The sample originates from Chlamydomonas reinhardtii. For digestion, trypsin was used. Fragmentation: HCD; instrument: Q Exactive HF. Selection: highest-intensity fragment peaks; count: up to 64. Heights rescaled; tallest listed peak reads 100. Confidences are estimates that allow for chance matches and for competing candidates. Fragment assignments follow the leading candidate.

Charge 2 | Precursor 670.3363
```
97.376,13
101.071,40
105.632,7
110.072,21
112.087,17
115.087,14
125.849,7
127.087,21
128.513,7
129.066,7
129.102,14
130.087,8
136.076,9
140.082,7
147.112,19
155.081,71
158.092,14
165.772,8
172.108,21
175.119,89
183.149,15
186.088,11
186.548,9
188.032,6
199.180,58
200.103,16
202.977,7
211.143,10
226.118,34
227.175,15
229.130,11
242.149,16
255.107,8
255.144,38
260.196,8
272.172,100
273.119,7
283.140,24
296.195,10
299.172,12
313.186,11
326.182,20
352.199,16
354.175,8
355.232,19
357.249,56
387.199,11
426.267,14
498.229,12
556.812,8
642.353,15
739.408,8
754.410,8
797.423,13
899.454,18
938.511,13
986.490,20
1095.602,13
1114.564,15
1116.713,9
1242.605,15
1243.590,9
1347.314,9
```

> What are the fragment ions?
101.071 = internal-GA-CO | 112.087 = R-NH3 immonium | 127.087 = a2 | 129.066 = internal-GA | 155.081 = b2 | 158.092 = y1-NH3 | 175.119 = y1 | 186.088 = internal-GAG | 200.103 = internal-AGA | 226.118 = b3 | 242.149 = internal-ALG | 255.144 = y2-NH3 | 272.172 = y2 | 273.119 = internal-GASG | 283.140 = b4 | 326.182 = a5 | 354.175 = b5 | 498.229 = b7 | 642.353 = y6 | 899.454 = y9 | 986.490 = y10 | 1242.605 = y14

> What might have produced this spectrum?
PGAGASGAEALGEPR (confident)

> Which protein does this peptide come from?
Kinesin-like protein KLP1 (KLP1, P46870), residues 494 to 508 (shared; other genes: 1).

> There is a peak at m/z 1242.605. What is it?
The peak at m/z 1242.605 is y14: the last 14 residues (GAGASGAEALGEPR), charge 1+.

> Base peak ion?
The ion y2 gives the peak at m/z 272.172; it corresponds to the last 2 residues (PR), charge 1+.